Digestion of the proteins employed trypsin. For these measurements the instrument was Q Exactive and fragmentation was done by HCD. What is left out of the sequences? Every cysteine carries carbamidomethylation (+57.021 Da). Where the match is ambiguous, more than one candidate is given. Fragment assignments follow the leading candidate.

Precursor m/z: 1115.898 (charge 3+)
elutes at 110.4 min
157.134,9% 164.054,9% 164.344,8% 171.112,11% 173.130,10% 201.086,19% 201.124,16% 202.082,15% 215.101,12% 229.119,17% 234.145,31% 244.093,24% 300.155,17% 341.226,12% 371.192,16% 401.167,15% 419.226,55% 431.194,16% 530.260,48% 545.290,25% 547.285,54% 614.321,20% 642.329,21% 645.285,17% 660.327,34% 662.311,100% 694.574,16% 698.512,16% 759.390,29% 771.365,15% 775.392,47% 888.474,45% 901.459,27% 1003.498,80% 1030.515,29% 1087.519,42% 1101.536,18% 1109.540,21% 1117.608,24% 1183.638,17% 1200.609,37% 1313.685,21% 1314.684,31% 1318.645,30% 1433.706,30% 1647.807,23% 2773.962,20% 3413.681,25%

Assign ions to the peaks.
{"171.112": "VA internal", "173.130": "SI-CO internal", "201.086": "AE internal", "201.124": "SI internal", "202.082": "GGS internal", "215.101": "DV internal", "229.119": "LD internal", "234.145": "y2", "244.093": "DQ internal", "300.155": "b3-NH3", "371.192": "b7-H2O^2", "401.167": "DDVA internal", "419.226": "y4", "431.194": "DAML internal", "530.260": "y5-NH3", "545.290": "b5", "547.285": "y5", "645.285": "y6-NH3", "660.327": "b6", "662.311": "y6", "759.390": "b7", "775.392": "y7", "888.474": "y8", "901.459": "b9", "1003.498": "y9", "1030.515": "b10", "1087.519": "b11", "1200.609": "b12", "1313.685": "b13", "1314.684": "b13+i", "1318.645": "y12", "1433.706": "y13", "1647.807": "y15"}

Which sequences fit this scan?
STKLDDVAAEGLLGGSIADVDAMLDLLDQGQSK
Assignment confidence: near certain, 99%

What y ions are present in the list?
y2, y4, y5, y6, y7, y8, y9, y12, y13 and y15.

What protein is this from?
3'(2'),5'-bisphosphate nucleotidase (MMYC01_200072, A0A150ATW9), residues 92 to 124.

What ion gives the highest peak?
Ion y6 is the peak at m/z 662.311: the last 6 residues (DQGQSK), charge 1+.